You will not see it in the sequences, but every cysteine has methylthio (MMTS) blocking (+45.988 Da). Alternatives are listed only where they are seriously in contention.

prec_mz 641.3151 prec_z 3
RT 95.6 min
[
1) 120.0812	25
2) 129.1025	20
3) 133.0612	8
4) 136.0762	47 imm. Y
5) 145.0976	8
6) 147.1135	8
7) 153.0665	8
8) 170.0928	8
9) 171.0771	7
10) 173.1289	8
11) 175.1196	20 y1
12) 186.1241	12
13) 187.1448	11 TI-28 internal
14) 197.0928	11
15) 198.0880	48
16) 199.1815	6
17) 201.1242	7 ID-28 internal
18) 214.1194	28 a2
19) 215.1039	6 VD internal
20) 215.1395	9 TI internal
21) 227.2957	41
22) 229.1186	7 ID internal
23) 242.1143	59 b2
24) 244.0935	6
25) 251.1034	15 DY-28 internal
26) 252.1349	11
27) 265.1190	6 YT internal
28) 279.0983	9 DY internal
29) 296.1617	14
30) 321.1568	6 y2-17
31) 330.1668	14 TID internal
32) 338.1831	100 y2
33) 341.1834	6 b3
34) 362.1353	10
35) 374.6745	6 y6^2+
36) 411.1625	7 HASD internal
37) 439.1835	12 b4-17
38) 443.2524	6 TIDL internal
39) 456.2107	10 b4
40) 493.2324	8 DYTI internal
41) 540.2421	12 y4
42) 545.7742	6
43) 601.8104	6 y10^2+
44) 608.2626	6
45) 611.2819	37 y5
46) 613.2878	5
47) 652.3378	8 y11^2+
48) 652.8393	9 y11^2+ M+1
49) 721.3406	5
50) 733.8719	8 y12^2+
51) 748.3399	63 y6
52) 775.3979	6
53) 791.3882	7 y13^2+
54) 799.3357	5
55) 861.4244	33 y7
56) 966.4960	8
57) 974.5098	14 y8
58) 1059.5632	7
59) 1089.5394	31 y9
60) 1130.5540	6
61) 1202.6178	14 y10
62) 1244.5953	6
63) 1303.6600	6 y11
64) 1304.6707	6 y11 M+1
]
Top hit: [Delta:H(2)C(2)]-TNVDYTIDLLHASDYR - 80% or none of these - 20%
Measured neutral mass: 1920.923 Da

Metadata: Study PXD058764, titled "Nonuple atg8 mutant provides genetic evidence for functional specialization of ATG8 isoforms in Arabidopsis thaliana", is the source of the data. This one is from Arabidopsis thaliana. Recorded for this sample: strain: Col-0; material: seedlings, 7-day-old; extract: streptavidin pull-down of biotinylated proteins, on-bead trypsin digest. Digest: trypsin. The measurements used Orbitrap Exploris 480 as the mass spectrometer and HCD for fragmentation.